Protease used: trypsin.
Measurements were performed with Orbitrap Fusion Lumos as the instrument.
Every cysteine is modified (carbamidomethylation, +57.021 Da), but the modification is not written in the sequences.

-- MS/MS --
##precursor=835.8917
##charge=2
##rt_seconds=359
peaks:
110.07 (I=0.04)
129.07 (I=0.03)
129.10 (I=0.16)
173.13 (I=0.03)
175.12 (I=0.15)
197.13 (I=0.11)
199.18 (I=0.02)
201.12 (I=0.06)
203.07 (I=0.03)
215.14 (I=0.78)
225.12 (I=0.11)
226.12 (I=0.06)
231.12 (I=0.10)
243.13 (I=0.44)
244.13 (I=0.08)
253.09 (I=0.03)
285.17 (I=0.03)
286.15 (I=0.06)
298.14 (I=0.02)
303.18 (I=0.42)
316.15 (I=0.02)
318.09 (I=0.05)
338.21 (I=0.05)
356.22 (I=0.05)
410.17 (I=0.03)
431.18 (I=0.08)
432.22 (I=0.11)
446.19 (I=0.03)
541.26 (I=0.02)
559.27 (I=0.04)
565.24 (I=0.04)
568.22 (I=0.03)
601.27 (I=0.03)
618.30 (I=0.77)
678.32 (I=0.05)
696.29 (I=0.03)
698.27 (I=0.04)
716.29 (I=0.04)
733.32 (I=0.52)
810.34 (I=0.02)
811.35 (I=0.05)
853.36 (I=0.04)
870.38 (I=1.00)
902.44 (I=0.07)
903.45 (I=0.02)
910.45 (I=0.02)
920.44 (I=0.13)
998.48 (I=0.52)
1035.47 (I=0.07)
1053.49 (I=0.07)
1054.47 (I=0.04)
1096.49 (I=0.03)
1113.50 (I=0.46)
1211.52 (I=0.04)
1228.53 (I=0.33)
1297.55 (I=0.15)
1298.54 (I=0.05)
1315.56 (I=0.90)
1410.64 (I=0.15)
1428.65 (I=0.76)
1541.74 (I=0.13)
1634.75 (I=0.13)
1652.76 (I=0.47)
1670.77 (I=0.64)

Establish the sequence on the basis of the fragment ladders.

A precursor at m/z 835.8917 with charge 2+ means a neutral mass of 1669.769 Da.

The y series is read from the C-terminus and starts from water plus a proton (19.018):
y1 175.12: +156.10 = R
y2 303.18: +128.06 = Q
y3 432.22: +129.04 = E
y4 618.30: +186.08 = W
y5 733.32: +115.02 = D
y6 870.38: +137.06 = H
y7 998.48: +128.10 = K
y8 1113.50: +115.02 = D
y9 1228.53: +115.03 = D
y10 1315.56: +87.03 = S
y11 1428.65: +113.09 = L/I
y12 1541.74: +113.09 = L/I
MH+ - last y ion: 129.04 = E

We read the b series from the N-terminus, starting from a proton (1.007):
b2 243.13: +242.12 = a gap that may be E + L/I, or K + N (this step gives no order)
b3 356.22: +113.09 = L/I

The peptide EILSDDKHDWEQR is the match, with a theoretical mass of 1669.770 Da. The ladders do not distinguish L from I.

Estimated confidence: 0.99
Assigned peaks: 110.07 -> Imm-H, 173.13 -> internal-LS-CO, 175.12 -> y1, 201.12 -> internal-LS, 203.07 -> internal-SD, 215.14 -> a2, 225.12 -> b2-H2O, 243.13 -> b2, 244.13 -> internal-DK, 253.09 -> internal-HD, 285.17 -> y2-H2O, 286.15 -> y2-NH3, 298.14 -> internal-LSD-H2O, 303.18 -> y2, 316.15 -> internal-LSD, 318.09 -> internal-SDD, 338.21 -> b3-H2O, 356.22 -> b3, 431.18 -> internal-LSDD, 432.22 -> y3, 446.19 -> internal-SDDK, 568.22 -> internal-HDWE, 601.27 -> y4-NH3, 618.30 -> y4, 716.29 -> y5-NH3, 733.32 -> y5, 853.36 -> y6-NH3, 870.38 -> y6, 920.44 -> b8-H2O, 998.48 -> y7, 1035.47 -> b9-H2O, 1113.50 -> y8, 1228.53 -> y9, 1297.55 -> y10-H2O, 1298.54 -> y10-NH3, 1315.56 -> y10, 1410.64 -> y11-H2O, 1428.65 -> y11, 1541.74 -> y12, 1670.77 -> precursor